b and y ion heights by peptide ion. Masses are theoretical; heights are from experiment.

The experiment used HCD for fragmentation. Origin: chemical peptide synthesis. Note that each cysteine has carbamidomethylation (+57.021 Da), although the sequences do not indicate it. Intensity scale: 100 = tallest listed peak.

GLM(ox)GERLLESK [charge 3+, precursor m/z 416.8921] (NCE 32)
147.113=38 = y1
171.113=34 = b2
234.145=100 = y2
318.148=3 = b3
363.187=10 = y3
373.232=4 = y6 2+
437.753=2 = y7 2+
443.744=2 = b8 2+
466.264=53 = y8 2+
476.271=9 = y4
539.782=52 = y9 2+
589.356=3 = y5
596.324=2 = y10 2+
745.457=2 = y6
773.397=1 = b7
874.499=2 = y7
886.482=5 = b8
931.521=4 = y8

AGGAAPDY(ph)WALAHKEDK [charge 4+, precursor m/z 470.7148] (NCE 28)
129.066=27 = b2
147.113=16 = y1
186.087=52 = b3
257.124=46 = b4
262.140=18 = y2
328.162=34 = b5
328.672=8 = y5 2+
364.190=14 = y6 2+
391.182=7 = y3
420.732=13 = y7 2+
425.214=1 = b6
456.251=30 = y8 2+
518.233=100 = y12 3+
519.277=12 = y4
540.241=2 = b7
541.912=15 = y13 3+
549.291=22 = y9 2+
656.336=20 = y5
670.805=24 = y10 2+
727.373=27 = y6
728.319=25 = y11 2+
776.845=68 = y12 2+
783.271=6 = b8
812.364=9 = y13 2+
840.457=12 = y7
911.495=10 = y8

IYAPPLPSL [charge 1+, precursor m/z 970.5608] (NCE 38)
219.134=11 = y2
277.155=20 = b2
316.187=100 = y3
348.192=5 = b3
429.271=7 = y4
445.245=3 = b4
526.324=9 = y5
542.297=5 = b5
623.376=98 = y6
655.381=2 = b6

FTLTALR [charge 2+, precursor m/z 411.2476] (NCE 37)
175.119=74 = y1
249.123=14 = b2
288.203=11 = y2
359.240=24 = y3
460.288=87 = y4
573.372=100 = y5
674.420=45 = y6

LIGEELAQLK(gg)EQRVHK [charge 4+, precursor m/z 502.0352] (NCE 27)
147.113=5 = y1
227.175=22 = b2
284.172=3 = y2
284.197=2 = b3
334.204=4 = y5 2+
384.560=2 = y8 3+
398.725=2 = y6 2+
413.239=3 = b4
427.246=2 = y9 3+
450.925=4 = y10 3+
488.620=2 = y11 3+
519.794=17 = y7 2+
531.634=3 = y12 3+
542.282=14 = b5
574.656=2 = b14 3+
576.336=35 = y8 2+
593.655=43 = y14 3+
631.350=27 = y15 3+
640.365=48 = y9 2+
655.366=9 = b6
675.884=100 = y10 2+
726.403=2 = b7
732.426=55 = y11 2+
796.442=3 = y6
796.947=68 = y12 2+
854.462=2 = b8
861.468=6 = y13 2+
889.979=19 = y14 2+

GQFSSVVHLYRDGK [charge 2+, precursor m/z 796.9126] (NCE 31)
147.113=3 = y1
186.087=76 = b2
204.134=13 = y2
319.161=7 = y3
333.156=22 = b3
420.188=8 = b4
444.738=7 = y7 2+
475.262=16 = y4
494.272=5 = y8 2+
507.220=6 = b5
543.806=4 = y9 2+
587.322=12 = y10 2+
606.288=9 = b6
630.838=25 = y11 2+
637.836=3 = b11 2+
638.326=46 = y5
695.349=16 = b12 2+
704.373=44 = y12 2+
705.357=6 = b7
723.860=7 = b13 2+
751.410=46 = y6
768.402=5 = y13 2+
842.416=18 = b8
888.469=100 = y7
955.500=14 = b9
987.537=68 = y8
1086.605=21 = y9
1118.563=4 = b10
1173.637=25 = y10
1260.670=36 = y11
1274.664=3 = b11
1389.691=10 = b12
1407.738=23 = y12

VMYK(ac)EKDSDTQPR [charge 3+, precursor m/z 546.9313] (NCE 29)
231.116=7 = b2
272.172=5 = y2
400.230=2 = y3
473.733=2 = y8 2+
501.278=10 = y4
538.254=3 = y9 2+
616.305=2 = y5
623.307=18 = y10 2+
703.337=5 = y6
704.839=100 = y11 2+
770.359=47 = y12 2+
818.364=8 = y7
946.459=5 = y8
1075.501=8 = y9

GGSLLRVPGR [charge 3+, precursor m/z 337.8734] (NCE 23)
115.050=10 = b2
165.100=5 = y3 2+
175.119=5 = y1
202.082=5 = b3
232.140=2 = y2
292.685=10 = y5 2+
329.193=28 = y3
349.227=91 = y6 2+
405.769=62 = y7 2+
428.262=3 = y4
449.285=100 = y8 2+
477.796=16 = y9 2+
584.352=4 = b6

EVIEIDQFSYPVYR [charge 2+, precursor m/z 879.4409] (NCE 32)
175.119=14 = y1
229.118=69 = b2
338.182=13 = y2
342.202=26 = b3
437.251=3 = y3
471.245=38 = b4
534.303=81 = y4
584.329=4 = b5
697.367=27 = y5
699.356=2 = b6
784.399=56 = y6
931.467=49 = y7
974.483=2 = b8
1059.526=45 = y8
1174.553=100 = y9
1287.637=46 = y10
1416.679=38 = y11
1529.763=11 = y12

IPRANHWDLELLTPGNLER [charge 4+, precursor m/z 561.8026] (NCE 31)
175.119=8 = y1
211.144=2 = b2
304.162=4 = y2
343.185=77 = y6 2+
345.196=3 = b6 2+
393.709=5 = y7 2+
417.246=3 = y3
438.235=4 = b7 2+
495.749=15 = b8 2+
520.616=6 = b13 3+
531.289=10 = y4
552.291=16 = b9 2+
588.310=28 = y5
616.812=100 = b10 2+
673.354=78 = b11 2+
685.363=85 = y6
689.384=7 = b6
729.896=20 = b12 2+
780.420=3 = b13 2+
786.410=10 = y7
875.464=2 = b7
990.490=2 = b8
1232.617=3 = b10